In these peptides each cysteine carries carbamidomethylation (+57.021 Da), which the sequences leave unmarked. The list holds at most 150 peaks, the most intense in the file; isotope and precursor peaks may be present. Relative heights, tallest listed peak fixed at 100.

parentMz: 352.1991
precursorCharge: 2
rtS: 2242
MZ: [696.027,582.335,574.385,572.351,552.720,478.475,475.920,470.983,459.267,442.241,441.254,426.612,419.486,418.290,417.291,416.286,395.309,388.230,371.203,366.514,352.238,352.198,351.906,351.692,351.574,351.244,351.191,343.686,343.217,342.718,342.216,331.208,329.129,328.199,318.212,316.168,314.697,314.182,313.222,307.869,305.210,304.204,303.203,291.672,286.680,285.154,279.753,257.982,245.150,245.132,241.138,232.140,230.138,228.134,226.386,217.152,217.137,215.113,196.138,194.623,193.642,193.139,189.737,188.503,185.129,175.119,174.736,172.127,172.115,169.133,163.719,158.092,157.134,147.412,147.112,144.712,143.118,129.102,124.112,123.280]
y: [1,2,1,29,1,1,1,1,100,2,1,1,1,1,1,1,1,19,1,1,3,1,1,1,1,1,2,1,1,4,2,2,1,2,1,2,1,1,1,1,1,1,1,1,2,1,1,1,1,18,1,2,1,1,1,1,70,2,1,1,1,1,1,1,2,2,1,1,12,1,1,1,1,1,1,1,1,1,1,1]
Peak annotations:
459.267 y5
217.137 a2
572.351 y6
388.230 y4
245.132 b2
286.680 y6^2+
232.140 y2
316.168 b3
442.241 y5-NH3
175.119 y1
185.129 int(LA)
215.113 y2-NH3
331.208 y3
157.134 int(LA-CO)
352.198 parent^2+
230.138 y5^2+
343.686 parent-NH3^2+
371.203 y4-NH3
158.092 y1-NH3
285.154 int(AGVG)
228.134 int(AGV)
314.182 y3-NH3
Suggested sequence: MLAGVGR
Conf.: confident, 99%
Modified residues: none
Formula: C29H54N10O8S
Precursor mass error: -1.5 ppm
Protein match: Pre-mRNA-splicing factor prp12 (prp12, Q9UTT2)
Species: Schizosaccharomyces pombe
Measured neutral mass: 702.384 Da

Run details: The sample under study is from Schizosaccharomyces pombe. Tandem affinity purification of Cwf28-TAP complexes; DTT reduction, iodoacetamide alkylation, overnight trypsin digestion, C18 microtip cleanup; nanoLC C18 60-min gradient on Orbitrap Elite, DDA Top15 HCD; technical duplicates; MaxQuant iBAQ. The sample was digested using trypsin. Mass spectrometer: LTQ Orbitrap Elite. Fragmentation method: HCD.